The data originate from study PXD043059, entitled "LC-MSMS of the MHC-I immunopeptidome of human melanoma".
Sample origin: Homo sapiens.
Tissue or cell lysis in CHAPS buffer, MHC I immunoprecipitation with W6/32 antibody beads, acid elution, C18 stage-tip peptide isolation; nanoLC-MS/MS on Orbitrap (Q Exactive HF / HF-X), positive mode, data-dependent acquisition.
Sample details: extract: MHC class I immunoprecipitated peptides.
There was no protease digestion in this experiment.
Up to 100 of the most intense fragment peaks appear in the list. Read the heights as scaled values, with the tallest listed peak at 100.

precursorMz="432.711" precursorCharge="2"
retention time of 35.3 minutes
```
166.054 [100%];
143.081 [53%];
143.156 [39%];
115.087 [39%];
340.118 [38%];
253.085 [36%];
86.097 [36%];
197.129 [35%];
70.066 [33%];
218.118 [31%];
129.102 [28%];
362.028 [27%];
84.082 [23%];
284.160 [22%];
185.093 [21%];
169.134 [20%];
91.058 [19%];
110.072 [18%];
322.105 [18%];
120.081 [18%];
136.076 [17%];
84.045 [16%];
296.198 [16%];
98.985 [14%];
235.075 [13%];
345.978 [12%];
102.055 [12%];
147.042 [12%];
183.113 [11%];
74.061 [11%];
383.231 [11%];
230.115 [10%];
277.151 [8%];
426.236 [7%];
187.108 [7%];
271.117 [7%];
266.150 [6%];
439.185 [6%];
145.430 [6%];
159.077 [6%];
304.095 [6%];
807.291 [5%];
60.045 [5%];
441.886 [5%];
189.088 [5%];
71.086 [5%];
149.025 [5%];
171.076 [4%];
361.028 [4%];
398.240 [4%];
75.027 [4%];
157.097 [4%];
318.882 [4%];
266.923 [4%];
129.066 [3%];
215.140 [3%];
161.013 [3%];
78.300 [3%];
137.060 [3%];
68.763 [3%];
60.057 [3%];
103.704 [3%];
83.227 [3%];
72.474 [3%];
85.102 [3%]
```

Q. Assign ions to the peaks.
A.
y1	166.054
y2	253.085
y3	340.118
y4	439.185
b2	143.081
b3	230.115
b5	426.236
y1-CH4SO	102.055
y2-CH4SO	189.088
y2-H2O	235.075
y3-H2O	322.105
a2	115.087
a5	398.240
internal-SPV-H2O	266.150
internal-SPV	284.160
internal-PVV	296.198
internal-SPVV	383.231
S immonium	60.045
P immonium	70.066

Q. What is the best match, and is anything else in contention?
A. AASPVVSSM[Oxidation]
Certainty: 99%

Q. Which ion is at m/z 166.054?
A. m/z 166.054 corresponds to y1, i.e. the last residue (M), charge 1+.

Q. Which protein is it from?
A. Protein SON (SON, P18583), residues 1767 to 1775.

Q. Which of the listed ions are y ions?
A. y1, y2, y3 and y4.

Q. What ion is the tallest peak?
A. At m/z 166.054: y1, corresponding to the last residue (M), charge 1+.